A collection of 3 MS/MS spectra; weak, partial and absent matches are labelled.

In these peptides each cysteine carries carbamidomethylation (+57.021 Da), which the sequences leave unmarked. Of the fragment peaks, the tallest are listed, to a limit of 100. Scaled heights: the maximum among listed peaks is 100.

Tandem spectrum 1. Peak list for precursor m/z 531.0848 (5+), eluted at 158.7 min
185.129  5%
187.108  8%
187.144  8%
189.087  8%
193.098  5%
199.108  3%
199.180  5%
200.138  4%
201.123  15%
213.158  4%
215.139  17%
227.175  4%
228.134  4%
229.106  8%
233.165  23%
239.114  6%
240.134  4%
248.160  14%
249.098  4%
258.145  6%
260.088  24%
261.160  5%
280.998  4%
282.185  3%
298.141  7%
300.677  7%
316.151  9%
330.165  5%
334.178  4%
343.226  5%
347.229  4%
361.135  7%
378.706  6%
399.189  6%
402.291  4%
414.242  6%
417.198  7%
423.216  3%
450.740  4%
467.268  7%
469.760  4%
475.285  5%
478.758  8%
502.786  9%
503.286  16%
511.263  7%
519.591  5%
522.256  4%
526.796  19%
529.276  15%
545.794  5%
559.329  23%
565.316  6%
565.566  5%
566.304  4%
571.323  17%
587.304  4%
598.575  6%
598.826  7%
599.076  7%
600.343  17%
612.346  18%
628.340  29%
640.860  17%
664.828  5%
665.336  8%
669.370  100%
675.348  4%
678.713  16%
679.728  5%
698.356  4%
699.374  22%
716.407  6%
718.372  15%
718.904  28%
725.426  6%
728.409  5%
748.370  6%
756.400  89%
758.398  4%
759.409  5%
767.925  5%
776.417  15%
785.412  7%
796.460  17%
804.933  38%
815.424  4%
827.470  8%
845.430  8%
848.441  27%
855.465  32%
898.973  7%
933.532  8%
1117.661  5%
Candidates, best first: {"DGRISVAGVTSGN[Deamidated]VGYLAHAIHQVTK": "98%"}
Bond coverage: 20 of 25
Assignments:
| m/z | ion |
|---|---|
| 185.129 | int(LA) |
| 187.108 | int(SV) |
| 189.087 | int(TS) |
| 200.138 | int(QV-CO) |
| 201.123 | int(IS) |
| 228.134 | int(QV) |
| 240.134 | int(SVA-H2O) |
| 248.160 | y2 |
| 258.145 | int(SVA) |
| 260.088 | int(SGN[Deamidated]) |
| 334.178 | int(GYL) |
| 347.229 | y3 |
| 361.135 | int(TSGN[Deamidated]) |
| 378.706 | b8^2 |
| 467.268 | y8^2 |
| 469.760 | b10-H2O^2 |
| 475.285 | y4 |
| 478.758 | b10^2 |
| 502.786 | y9^2 |
| 511.263 | b5-H2O |
| 529.276 | b5 |
| 559.329 | y10^2 |
| 600.343 | a6 |
| 612.346 | y5 |
| 628.340 | b6 |
| 640.860 | y11^2 |
| 669.370 | y12^2 |
| 675.348 | y20^3 |
| 699.374 | b7 |
| 718.904 | y13^2 |
| 725.426 | y6 |
| 728.409 | a8 |
| 756.400 | b8 |
| 776.417 | y14^2 |
| 796.460 | y7 |
| 804.933 | y15^2 |
| 815.424 | b17-H2O^2 |
| 827.470 | a9 |
| 848.441 | y16^2 |
| 855.465 | b9 |
| 898.973 | y17^2 |
| 933.532 | y8 |
| 1117.661 | y10 |

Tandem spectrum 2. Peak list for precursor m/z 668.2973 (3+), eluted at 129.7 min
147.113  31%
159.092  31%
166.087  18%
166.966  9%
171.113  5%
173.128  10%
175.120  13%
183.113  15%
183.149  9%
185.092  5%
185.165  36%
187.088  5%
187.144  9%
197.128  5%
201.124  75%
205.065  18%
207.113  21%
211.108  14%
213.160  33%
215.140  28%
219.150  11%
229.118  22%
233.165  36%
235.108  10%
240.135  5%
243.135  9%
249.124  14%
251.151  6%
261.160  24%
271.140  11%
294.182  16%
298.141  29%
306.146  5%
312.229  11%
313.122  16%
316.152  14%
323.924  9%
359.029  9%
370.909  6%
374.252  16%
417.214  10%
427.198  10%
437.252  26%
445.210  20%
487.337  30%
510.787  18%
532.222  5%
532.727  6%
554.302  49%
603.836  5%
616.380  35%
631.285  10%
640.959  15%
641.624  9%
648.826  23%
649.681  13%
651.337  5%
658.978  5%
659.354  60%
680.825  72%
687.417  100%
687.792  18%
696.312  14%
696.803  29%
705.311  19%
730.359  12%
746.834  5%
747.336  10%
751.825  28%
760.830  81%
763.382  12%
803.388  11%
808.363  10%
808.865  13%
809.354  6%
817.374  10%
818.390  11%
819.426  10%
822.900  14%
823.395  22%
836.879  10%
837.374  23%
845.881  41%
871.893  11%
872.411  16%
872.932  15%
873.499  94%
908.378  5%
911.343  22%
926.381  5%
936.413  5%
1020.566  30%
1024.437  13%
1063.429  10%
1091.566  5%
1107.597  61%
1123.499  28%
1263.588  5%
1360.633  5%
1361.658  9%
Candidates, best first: {"EGSSHNWQHITDQIGM[Oxidation]F": "99%"}
Bond coverage: 7 of 16
Assignments:
| m/z | ion |
|---|---|
| 159.092 | imm(W) |
| 166.087 | y1 |
| 249.124 | y2-CH4SO |
| 306.146 | y3-CH4SO |
| 313.122 | y2 |
| 532.222 | b9^2 |
| 532.727 | b9^2 13C |
| 687.792 | b12-H2O^2 |
| 696.803 | b12^2 |
| 751.825 | b13-H2O^2 |
| 760.830 | b13^2 |
| 808.363 | b14-H2O^2 |
| 808.865 | b14-NH3^2 |
| 809.354 | y7-H2O |
| 817.374 | b14^2 |
| 836.879 | b15-H2O^2 |
| 837.374 | b15-NH3^2 |
| 845.881 | b15^2 |
| 926.381 | b8 |
| 1063.429 | b9 |

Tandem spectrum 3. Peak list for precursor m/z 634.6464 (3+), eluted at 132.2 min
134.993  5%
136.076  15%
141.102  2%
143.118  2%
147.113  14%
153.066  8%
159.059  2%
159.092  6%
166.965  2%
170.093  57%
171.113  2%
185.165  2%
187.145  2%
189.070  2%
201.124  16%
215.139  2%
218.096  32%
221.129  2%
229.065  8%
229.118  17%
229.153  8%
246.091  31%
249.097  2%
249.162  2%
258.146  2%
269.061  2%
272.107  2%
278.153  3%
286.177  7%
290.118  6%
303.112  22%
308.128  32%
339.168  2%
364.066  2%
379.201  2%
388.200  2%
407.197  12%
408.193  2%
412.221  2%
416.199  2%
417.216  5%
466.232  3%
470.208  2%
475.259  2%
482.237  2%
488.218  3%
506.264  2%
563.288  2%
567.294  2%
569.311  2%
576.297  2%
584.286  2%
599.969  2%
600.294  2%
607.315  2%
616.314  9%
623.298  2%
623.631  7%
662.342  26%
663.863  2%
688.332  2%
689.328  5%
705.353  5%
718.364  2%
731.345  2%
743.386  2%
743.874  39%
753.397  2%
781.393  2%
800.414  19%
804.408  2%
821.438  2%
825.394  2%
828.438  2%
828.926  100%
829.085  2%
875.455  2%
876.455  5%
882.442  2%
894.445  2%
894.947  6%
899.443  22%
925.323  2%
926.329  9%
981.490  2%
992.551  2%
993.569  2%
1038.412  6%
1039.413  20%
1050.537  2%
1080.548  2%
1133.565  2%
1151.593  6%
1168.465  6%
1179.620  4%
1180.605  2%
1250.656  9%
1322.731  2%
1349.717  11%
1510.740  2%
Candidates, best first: no confident match

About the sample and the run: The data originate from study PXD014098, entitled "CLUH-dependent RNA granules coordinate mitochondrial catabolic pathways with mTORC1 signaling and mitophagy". This sample is of Mus musculus origin. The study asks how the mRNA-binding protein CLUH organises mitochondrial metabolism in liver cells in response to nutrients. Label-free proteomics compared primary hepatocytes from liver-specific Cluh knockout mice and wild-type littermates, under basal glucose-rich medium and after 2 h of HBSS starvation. Proteins extracted in 4% SDS, acetone precipitated, reduced/alkylated, LysC/trypsin digested, SDB-RPS StageTip desalted; Easy nLC 1000 with 50 cm C18 column, 240 min gradient, Q Exactive Plus DDA top10 HCD; MaxQuant LFQ. Recorded for this sample: material: primary hepatocytes; genotype: liver-specific Cluh knockout. Proteins were subjected to digestion with trypsin. Peptides were fragmented with HCD.